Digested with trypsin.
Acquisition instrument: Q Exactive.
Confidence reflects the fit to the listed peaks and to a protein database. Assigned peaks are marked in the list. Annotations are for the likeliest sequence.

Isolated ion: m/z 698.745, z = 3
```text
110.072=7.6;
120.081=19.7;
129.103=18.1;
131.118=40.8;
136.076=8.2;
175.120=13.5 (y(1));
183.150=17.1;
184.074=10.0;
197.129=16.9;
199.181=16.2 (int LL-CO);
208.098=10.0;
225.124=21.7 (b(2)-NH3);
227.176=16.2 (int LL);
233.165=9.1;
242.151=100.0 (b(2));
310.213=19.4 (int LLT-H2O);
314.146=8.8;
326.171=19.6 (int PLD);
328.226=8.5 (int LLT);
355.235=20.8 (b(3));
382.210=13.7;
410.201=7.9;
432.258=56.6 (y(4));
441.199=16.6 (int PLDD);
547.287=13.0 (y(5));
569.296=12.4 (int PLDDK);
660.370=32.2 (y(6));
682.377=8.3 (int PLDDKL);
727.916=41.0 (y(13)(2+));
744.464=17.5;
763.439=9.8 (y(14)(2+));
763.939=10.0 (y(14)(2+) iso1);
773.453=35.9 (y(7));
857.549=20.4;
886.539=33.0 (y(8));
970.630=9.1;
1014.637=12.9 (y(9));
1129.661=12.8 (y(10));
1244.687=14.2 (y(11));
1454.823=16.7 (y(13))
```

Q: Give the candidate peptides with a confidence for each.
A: LQLLTAPLDDKLILDGVTR 99%

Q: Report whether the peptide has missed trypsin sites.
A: The missed-cleavage count is 1, with no cut after K11.

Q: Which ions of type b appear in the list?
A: b2 and b3.

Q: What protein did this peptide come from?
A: Branched-chain-amino-acid aminotransferase (NCU04292, Q1K779), residues 296 to 314.